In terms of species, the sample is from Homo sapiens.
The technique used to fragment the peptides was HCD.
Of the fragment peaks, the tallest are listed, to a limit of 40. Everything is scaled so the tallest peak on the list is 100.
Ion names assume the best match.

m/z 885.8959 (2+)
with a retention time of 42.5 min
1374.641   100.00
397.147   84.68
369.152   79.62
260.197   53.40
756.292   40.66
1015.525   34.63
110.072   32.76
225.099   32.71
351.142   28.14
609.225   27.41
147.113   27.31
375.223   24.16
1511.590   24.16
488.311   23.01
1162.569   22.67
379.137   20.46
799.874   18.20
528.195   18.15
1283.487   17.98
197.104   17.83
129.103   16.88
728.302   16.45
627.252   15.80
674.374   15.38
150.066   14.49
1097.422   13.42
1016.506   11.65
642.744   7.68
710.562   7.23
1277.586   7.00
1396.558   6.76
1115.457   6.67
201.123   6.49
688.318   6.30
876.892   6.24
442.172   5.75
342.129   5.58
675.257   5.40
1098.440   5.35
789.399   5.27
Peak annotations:
y1+	147.11
y2+	260.20
y3+	375.22
y4+	488.31
y6+	674.37
y7+	789.40
y10+	1162.57
y11+	1277.59
y12+	1374.64
y14++	799.87
b4+	397.15
b6+	609.23
b7+	756.29
b10+	1097.42
b12+	1283.49
b13+	1396.56
b14+	1511.59
y1-H2O+	129.10
b4-H2O+	379.14
a4+	369.15
a7+	728.30
p-H2O++	876.89
internal SH-CO	197.10
internal SH	225.10
internal PED	342.13
internal PEDAD	528.20
imm. H	110.07
Matches: {"GDSHPDFPEDADIDLK": "secure, 99%"}
PTMs: none; Calculated mass: 1769.7744 Da; Precursor error: +1.6 ppm; Backbone bonds with an ion: 11 of 15; From protein: Peptidyl-prolyl cis-trans isomerase D (PPID, Q08752); Position in protein: 199-214; Neutral mass: 1769.777 Da